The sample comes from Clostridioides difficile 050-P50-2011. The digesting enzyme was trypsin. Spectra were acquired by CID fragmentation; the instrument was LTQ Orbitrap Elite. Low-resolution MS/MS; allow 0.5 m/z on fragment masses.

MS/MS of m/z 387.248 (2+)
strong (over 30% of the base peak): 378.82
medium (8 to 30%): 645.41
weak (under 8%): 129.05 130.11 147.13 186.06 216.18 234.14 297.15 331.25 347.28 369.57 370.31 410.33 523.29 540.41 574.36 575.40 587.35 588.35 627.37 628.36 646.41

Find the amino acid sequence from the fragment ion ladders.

The precursor sits at m/z 387.248 with charge 2+, so the neutral mass is 772.481 Da.

In the y series, reading runs from the C-terminus and begins at water plus a proton (19.018):
y1 147.13: +128.11 = K/Q
y2 234.14: +87.01 = S
y3 347.28: +113.14 = L/I
y5 574.36: +227.08 = perhaps A + R, or K/Q + V, or L/I + N (order unknown)
y6 645.41: +71.05 = A
Delta mass, final y ion to intact peptide (MH+): 128.08 = K/Q

The steps fix (K/Q)A{227.08}LS(K/Q), where a mass stands for residues that they leave open. Leu and Ile weigh the same, so both are written L.

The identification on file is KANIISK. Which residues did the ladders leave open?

Gap 227.08 -> NI (227.127)
Calculated mass 772.481 Da; observed 772.481 Da.

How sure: 0.99
Assignments: [(129.05, "y1-H2O"), (147.13, "y1"), (234.14, "y2"), (297.15, "b3-NH3"), (347.28, "y3"), (540.41, "b5"), (574.36, "y5"), (575.40, "y5 isotope"), (645.41, "y6"), (646.41, "y6 isotope")]